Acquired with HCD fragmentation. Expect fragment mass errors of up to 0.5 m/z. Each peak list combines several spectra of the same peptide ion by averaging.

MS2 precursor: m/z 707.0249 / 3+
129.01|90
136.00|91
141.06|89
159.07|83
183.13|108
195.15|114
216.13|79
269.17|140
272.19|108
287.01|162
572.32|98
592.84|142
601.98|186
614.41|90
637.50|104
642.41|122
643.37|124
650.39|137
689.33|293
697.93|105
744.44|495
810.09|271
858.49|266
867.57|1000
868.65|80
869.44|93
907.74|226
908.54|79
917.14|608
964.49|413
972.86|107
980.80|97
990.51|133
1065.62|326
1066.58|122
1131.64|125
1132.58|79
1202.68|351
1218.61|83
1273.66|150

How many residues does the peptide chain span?
20 residues long.

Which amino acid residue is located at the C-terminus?
It is arginine (R).

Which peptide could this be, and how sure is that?
ASQVDMTLAHTGYTAGQVLR, 99%

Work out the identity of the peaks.
* 136.00 = Imm-Y
* 141.06 = b2-H2O
* 159.07 = b2
* 269.17 = b3-H2O
* 287.01 = b3 or y5²⁺
* 572.32 = y5
* 592.84 = y11-H2O²⁺
* 601.98 = y11²⁺
* 637.50 = y12²⁺
* 643.37 = y6
* 744.44 = y7
* 810.09 = y15²⁺
* 867.57 = y16²⁺
* 917.14 = y17²⁺
* 964.49 = y9
* 1065.62 = y10
* 1066.58 = y10 isotope
* 1202.68 = y11
* 1273.66 = y12

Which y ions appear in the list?
y5, y6, y7, y9, y10, y11, y12, y15, y16 and y17.

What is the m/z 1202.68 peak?
m/z 1202.68 corresponds to y11, i.e. the last 11 residues (HTGYTAGQVLR), charge 1+.

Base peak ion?
m/z 867.57 is identified as y16²⁺, representing the last 16 residues (DMTLAHTGYTAGQVLR), charge 2+.

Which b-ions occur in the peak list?
b2.